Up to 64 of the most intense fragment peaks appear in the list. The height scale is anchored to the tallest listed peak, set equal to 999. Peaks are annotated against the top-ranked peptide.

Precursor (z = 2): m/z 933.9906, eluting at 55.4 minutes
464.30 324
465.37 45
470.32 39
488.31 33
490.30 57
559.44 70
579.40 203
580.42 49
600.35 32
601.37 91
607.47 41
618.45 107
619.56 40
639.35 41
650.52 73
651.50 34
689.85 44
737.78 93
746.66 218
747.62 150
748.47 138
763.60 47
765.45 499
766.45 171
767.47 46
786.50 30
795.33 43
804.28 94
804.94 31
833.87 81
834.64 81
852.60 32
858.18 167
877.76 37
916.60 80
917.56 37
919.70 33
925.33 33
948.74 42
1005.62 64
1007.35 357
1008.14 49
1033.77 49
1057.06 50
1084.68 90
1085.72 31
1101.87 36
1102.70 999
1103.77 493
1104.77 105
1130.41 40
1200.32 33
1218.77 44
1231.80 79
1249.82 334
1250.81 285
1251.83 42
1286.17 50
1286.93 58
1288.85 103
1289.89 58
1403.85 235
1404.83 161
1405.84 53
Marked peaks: y4 (464.30); y5 +N(+0.98) (579.40); y6 +A (650.52); y7 +L (763.60); y8 +A (834.64); y9 +N (948.74); y11 +PG (1102.70); y12 +F (1249.82); y14^2 +NK (746.66); y15^2 +D (804.28); y16^2 +F (877.76); b4 (490.30); b5 +K (618.45); b6 +F (765.45); b8 +PG (919.70); b9 +N (1033.77); b12 +ALA (1288.85); b13 +N(+0.98) (1403.85); y11-H2O (1084.68); y12-H2O (1231.80); b5-H2O (600.35); b5-NH3 (601.37); y4 M+1 (465.37); y5 M+1 (580.42); b5 M+1 (619.56); y6 M+1 (651.50); b6 M+1 (766.45); y11 M+1 (1103.77); y12 M+1 (1250.81); b12 M+1 (1289.89); b13 M+1 (1404.83)
Peptide candidates: {"IFDNKFPGNALAN(+0.98)GLFK": "very strong"}
Modifications: deamidation on N13
Molecular formula: C88H131N21O24
Share of listed intensity explained: 70%
Backbone bonds with an ion: 12 of 16
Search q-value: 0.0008
From protein: Uncharacterized protein (Tb03.27F10.650, Q57WW5)
Residues: 53-69
Organism: Trypanosoma brucei
Observed mass: 1865.967 Da
Residues the ladder does not order: P7-G8, G14-K17

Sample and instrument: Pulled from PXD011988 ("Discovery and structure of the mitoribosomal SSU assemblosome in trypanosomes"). Sample species: Trypanosoma brucei brucei TREU927. Sample conditions: strain: TREU927; material: affinity-purified mitoribosomal small subunit assembly intermediate. Proteolysis: trypsin. The instrument used was LTQ Orbitrap Elite. Fragments were measured at unit resolution, so match them within 0.5 m/z.